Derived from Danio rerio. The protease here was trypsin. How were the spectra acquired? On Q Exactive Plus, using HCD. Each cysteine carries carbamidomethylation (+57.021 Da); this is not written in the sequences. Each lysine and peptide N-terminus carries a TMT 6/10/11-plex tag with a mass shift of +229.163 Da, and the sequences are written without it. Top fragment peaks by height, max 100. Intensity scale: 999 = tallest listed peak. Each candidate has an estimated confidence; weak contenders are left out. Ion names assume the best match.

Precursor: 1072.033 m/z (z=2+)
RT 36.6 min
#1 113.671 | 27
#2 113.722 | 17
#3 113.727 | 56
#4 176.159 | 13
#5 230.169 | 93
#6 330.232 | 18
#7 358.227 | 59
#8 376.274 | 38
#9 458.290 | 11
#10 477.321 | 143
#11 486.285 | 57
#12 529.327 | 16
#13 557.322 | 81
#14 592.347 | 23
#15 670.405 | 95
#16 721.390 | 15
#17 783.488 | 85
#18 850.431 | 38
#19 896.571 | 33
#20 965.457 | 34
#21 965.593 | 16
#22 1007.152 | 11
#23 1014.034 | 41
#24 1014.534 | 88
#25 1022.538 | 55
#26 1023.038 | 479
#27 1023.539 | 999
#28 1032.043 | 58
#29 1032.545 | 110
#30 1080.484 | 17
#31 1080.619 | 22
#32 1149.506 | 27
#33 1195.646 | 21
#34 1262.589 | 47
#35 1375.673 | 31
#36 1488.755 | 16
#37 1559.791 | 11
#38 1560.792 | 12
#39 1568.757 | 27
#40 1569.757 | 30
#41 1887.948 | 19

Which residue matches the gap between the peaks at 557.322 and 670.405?
Peak-to-peak difference 113.083; matches leucine or isoleucine (L/I), residue mass 113.084.

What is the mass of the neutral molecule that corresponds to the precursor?
2142.051 Da [(m/z − 1.00728) × 2].

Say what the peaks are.
376.274 y1 +K; 477.321 y2 +T; 592.347 y3 +D; 721.390 y4 +E; 850.431 y5 +E; 965.457 y6 +D; 1080.484 y7 +D; 358.227 b1 +Q; 486.285 b2 +Q; 557.322 b3 +A; 670.405 b4 +L; 783.488 b5 +L; 896.571 b6 +L; 1149.506 y8-H3PO4; 1262.589 y9-H3PO4; 1375.673 y10-H3PO4; 1488.755 y11-H3PO4; 1559.791 y12-H3PO4; 965.593 b7-H3PO4; 1080.619 b8-H3PO4; 1195.646 b9-H3PO4; 1568.757 b12-H3PO4; 330.232 a1; 458.290 a2; 529.327 a3; 1023.038 prec-H3PO4²⁺; 230.169 cleaved tag; 1023.539 prec-H3PO4²⁺ 13C; 1560.792 y12-H3PO4 13C; 1569.757 b12-H3PO4 13C

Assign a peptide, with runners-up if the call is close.
QQALLLS[Phospho]DDEEDTK, 99%

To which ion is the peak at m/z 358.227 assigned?
m/z 358.227 is assigned as b1, that is, the first residue (Q), charge 1+.

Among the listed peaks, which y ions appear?
y1, y2, y3, y4, y5, y6 and y7.

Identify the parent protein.
Eukaryotic translation initiation factor 3 subunit C (eif3c, Q6PFQ2), residues 33 to 46.